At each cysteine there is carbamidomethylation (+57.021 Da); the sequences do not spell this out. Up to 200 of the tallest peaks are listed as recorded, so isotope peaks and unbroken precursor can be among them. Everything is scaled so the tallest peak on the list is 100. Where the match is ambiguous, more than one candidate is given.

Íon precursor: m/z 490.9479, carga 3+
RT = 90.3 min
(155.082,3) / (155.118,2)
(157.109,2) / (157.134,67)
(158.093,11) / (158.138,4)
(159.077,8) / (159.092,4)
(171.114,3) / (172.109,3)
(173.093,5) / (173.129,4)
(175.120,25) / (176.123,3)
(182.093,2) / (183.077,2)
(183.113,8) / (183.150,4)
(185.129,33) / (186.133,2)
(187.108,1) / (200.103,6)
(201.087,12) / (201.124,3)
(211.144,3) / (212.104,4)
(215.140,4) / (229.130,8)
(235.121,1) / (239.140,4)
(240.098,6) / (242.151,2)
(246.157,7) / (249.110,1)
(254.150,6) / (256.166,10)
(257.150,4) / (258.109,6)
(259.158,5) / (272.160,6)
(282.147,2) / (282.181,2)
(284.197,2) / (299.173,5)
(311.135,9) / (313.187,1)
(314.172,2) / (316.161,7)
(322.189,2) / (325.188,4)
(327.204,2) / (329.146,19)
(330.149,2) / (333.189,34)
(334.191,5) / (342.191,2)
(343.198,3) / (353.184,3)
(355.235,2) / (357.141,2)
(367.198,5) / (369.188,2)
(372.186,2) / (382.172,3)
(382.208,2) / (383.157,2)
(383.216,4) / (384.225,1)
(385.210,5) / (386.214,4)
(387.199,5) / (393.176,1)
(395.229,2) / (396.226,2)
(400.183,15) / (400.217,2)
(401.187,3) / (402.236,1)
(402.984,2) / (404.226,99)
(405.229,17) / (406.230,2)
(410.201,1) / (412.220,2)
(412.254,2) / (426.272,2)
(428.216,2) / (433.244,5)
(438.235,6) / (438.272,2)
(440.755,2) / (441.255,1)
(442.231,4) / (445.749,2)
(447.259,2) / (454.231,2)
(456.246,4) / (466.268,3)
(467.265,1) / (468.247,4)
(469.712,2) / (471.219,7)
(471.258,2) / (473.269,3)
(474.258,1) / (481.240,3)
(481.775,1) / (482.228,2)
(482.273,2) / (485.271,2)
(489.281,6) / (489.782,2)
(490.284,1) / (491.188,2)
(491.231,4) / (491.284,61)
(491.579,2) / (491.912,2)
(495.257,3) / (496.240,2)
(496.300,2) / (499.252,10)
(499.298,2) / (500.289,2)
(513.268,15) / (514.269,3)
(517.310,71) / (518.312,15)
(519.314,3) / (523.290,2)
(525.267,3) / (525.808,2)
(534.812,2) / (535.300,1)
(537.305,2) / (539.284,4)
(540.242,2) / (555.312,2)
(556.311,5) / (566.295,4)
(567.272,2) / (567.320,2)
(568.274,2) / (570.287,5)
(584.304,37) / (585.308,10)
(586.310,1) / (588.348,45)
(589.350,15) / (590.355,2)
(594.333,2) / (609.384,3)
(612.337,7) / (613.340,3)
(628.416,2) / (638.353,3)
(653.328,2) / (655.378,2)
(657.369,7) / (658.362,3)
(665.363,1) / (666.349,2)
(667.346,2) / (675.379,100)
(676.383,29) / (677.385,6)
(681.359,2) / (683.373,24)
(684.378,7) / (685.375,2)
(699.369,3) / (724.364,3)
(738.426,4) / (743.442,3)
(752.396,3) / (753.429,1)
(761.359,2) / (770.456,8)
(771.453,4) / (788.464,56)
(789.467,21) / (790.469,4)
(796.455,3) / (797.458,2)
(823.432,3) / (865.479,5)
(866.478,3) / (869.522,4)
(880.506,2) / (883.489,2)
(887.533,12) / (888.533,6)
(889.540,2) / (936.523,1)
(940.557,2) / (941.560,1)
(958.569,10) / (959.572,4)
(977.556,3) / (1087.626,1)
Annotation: y1 (175.120), y2 (246.157), y3 (333.189), y4 (404.226), y5 (517.310), y5++ (259.158), y6 (588.348), y7 (675.379), y8 (788.464), y9 (887.533), y10 (958.569), b2 (185.129), b3 (256.166), b4 (385.210), b5 (513.268), b6 (584.304), b7 (683.373), b8 (796.455), b9 (883.489), y1-H2O (157.109), y1-NH3 (158.093), y2-NH3 (229.130), y3-NH3 (316.161), y4-H2O (386.214), y4-NH3 (387.199), y5-H2O (499.298), y7-H2O (657.369), y8-H2O (770.456), y9-H2O (869.522), y10-H2O (940.557), y11-H2O++ (534.812), y11-NH3++ (535.300), b4-H2O (367.198), b5-H2O (495.257), b5-NH3 (496.240), b6-H2O (566.295), b7-H2O (665.363), b7-NH3 (666.349), b9-H2O (865.479), b10-H2O (936.523), a2 (157.134), a6 (556.311), a7 (655.378), precursor-NH3+++ (485.271), int(SA) (159.077), int(AV) (171.114), int(QA-CO) (172.109), int(AE-CO) (173.093), int(LS-CO) (173.129), int(AE-H2O) (183.077), int(LS-H2O) (183.113), int(QA) (200.103), int(AE) (201.087), int(LS) (201.124), int(EQ-H2O) (240.098), int(LSA-H2O) (254.150), int(EQ) (258.109), int(LSA) (272.160), int(AVL) (284.197), int(QAV) (299.173), int(AEQ-H2O) (311.135), int(LAE) (314.172), int(AEQ) (329.146), int(SALA) (343.198), int(AEQA) (400.183), int(QAVL) (412.254), int(EQAV) (428.216), int(LAEQ) (442.231), a2 isotope (158.138), y1 isotope (176.123), b2 isotope (186.133), int(AEQ) isotope (330.149), y3 isotope (334.191), int(AEQA) isotope (401.187), y4 isotope (405.229), y4 2nd isotope (406.230), b5 isotope (514.269), y5 isotope (518.312), y5 2nd isotope (519.314), b6 isotope (585.308), b6 2nd isotope (586.310), y6 isotope (589.350), y6 2nd isotope (590.355), y7 isotope (676.383), y7 2nd isotope (677.385), b7 isotope (684.378), y8-H2O isotope (771.453), y8 isotope (789.467), y8 2nd isotope (790.469), b8 isotope (797.458), b9-H2O isotope (866.478), y9 isotope (888.533), y9 2nd isotope (889.540), y10-H2O isotope (941.560), y10 isotope (959.572)
Rank 1: ALAEQAVLSALASAR [99%]
Mods: none
Chemical formula: C63H111N19O21
Theoretical neutral mass: 1469.8202 Da
Precursor mass error: +1.1 ppm
Bonds covered: 13 of 14
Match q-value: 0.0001
Observed mass: 1469.822 Da
Order not shown by the fragments: A1-L2

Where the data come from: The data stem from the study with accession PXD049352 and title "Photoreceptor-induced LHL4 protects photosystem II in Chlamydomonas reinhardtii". The sample analysed here came from Chlamydomonas reinhardtii. The proteins were cleaved with trypsin. Spectra were acquired on Orbitrap Exploris 480.